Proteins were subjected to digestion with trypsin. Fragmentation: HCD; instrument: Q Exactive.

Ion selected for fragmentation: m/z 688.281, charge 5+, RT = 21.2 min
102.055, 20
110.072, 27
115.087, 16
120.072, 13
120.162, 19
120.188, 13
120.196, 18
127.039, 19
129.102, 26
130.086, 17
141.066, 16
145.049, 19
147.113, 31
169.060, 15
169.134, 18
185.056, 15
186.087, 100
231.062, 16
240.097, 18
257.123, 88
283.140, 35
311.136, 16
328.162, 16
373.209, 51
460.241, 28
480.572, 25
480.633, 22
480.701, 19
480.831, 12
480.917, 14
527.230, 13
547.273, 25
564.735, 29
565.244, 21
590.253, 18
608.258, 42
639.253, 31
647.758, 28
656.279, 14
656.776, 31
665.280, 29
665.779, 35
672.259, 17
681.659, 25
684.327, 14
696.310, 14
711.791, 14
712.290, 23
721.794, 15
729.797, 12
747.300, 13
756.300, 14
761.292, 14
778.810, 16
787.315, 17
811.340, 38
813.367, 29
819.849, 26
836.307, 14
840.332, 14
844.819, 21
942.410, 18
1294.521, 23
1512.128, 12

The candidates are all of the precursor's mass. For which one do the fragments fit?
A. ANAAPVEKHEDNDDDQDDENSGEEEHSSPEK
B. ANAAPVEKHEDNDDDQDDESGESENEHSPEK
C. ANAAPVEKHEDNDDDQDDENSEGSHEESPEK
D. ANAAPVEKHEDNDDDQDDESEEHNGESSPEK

ANAAPVEKHEDNDDDQDDENSGEEEHSSPEK, labeled A.

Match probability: 0.99
Fragment ions: 102.06 (imm. E), 110.07 (imm. H), 129.10 (y_1-H2O+), 130.09 (y_1-NH3+), 147.11 (y_1+), 169.06 (b_2-NH3+), 186.09 (b_2+), 231.06 (int DD), 240.10 (b_3-NH3+), 257.12 (b_3+), 311.14 (b_4-NH3+), 328.16 (b_4+), 373.21 (y_3+), 460.24 (y_4+), 527.23 (y_9-H2O++), 547.27 (y_5+), 564.74 (y_10++), 608.26 (y_11++), 656.28 (y_12-H2O++), 656.78 (y_12-NH3++), 665.28 (y_12++), 665.78 (y_12++ iso1), 684.33 (y_6+), 696.31 (b_13++), 729.80 (y_13++), 778.81 (y_14-NH3++), 787.32 (y_14++), 811.34 (b_15++), 813.37 (y_7+), 836.31 (y_15-NH3++), 844.82 (y_15++), 942.41 (y_8+)